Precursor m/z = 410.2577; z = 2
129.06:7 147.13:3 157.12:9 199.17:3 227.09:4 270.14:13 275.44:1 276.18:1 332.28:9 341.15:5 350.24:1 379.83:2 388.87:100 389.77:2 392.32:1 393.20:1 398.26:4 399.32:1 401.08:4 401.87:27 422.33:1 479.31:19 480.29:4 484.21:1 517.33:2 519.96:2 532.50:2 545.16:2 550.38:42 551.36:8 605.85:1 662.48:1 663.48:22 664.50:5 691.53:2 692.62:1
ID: [+43.0058]-LLAGFKK (0.85)
Chemical formula: C39H66N10O9; Calculated mass: 818.5014 Da; Precursor error: -0.7 ppm; Share of listed intensity explained: 46%; Cleavages seen: 5 of 6; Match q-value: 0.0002; Protein match: 2,3-dihydroxybenzoate-AMP ligase (dhbE, P40871); Protein positions: 533-539; Measured neutral mass: 818.501 Da; Stretches of unproven order: F5-K6
Labelled peaks: 147.13 = y1; 157.12 = b1; 270.14 = b2; 332.28 = y6 2+; 341.15 = b3; 398.26 = b4; 399.32 = b4 isotope; 422.33 = y3; 479.31 = y4; 480.29 = y4 isotope; 550.38 = y5; 551.36 = y5 isotope; 663.48 = y6; 664.50 = y6 isotope

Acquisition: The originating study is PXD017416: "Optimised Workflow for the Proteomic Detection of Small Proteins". Species sampled: Bacillus subtilis subsp. subtilis str. 168. Peptides were produced with trypsin as the protease. The fragments were produced by CID. Fragment tolerance: 0.5 m/z.